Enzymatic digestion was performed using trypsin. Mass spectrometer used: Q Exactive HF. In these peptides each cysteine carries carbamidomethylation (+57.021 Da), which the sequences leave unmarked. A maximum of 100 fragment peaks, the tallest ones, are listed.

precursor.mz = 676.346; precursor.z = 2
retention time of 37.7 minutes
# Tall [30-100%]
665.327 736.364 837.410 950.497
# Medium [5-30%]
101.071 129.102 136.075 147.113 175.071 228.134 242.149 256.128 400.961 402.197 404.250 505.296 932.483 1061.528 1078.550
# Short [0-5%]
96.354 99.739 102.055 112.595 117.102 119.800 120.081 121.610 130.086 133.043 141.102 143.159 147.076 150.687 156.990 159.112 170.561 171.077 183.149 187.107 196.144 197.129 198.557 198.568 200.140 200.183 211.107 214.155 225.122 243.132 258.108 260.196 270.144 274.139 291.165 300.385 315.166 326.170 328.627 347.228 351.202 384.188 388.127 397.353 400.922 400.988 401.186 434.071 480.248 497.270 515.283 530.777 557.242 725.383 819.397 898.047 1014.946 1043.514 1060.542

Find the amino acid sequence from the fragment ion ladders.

The precursor ion at m/z 676.346 carries charge 2+, so its neutral mass is 1350.677 Da.

y ions: C-terminus first, starting mass water plus a proton (19.018):
y1 147.113: +128.095 = K
y2 260.196: +113.083 = L/I
y3 347.228: +87.032 = S
y4 404.250: +57.022 = G
y5 505.296: +101.046 = T
y6 665.327: +160.031 = C(+57.02)
y7 736.364: +71.037 = A
y8 837.410: +101.046 = T
y9 950.497: +113.087 = L/I
y10 1078.550: +128.053 = Q
From the last y ion to the intact peptide (MH+): 273.13 = unidentified residues

b ladder, starting at 1.007 for a proton, read from the N-terminus:
b2 175.071: +174.064 = maybe S + S
b3 274.139: +99.068 = V
b4 402.197: +128.058 = Q
b5 515.283: +113.086 = L/I

These steps get as far as [174.064]VQLTACTGSLK, leaving the gaps open. L stands for leucine or isoleucine, which have the same mass.

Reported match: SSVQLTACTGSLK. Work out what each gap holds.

SS weighs 174.064, for the gap of 174.064.
The peptide's calculated mass is 1350.681 Da.

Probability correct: 99%
Peak identities: [(101.071, "Q immonium"), (129.102, "y1-H2O"), (130.086, "y1-NH3"), (133.043, "C(cam) immonium"), (147.076, "a2"), (147.113, "y1"), (159.112, "internal-SV-CO"), (175.071, "b2"), (187.107, "internal-SV"), (200.140, "internal-VQ-CO"), (214.155, "internal-QL-CO"), (228.134, "internal-VQ"), (242.149, "internal-QL"), (256.128, "b3-H2O"), (260.196, "y2"), (274.139, "b3"), (315.166, "internal-SVQ"), (347.228, "y3"), (384.188, "b4-H2O"), (402.197, "b4"), (404.250, "y4"), (497.270, "b5-H2O"), (505.296, "y5"), (515.283, "b5"), (530.777, "y10-H2O 2+"), (665.327, "y6"), (736.364, "y7"), (819.397, "y8-H2O"), (837.410, "y8"), (932.483, "y9-H2O"), (950.497, "y9"), (1060.542, "y10-H2O"), (1061.528, "y10-NH3"), (1078.550, "y10")]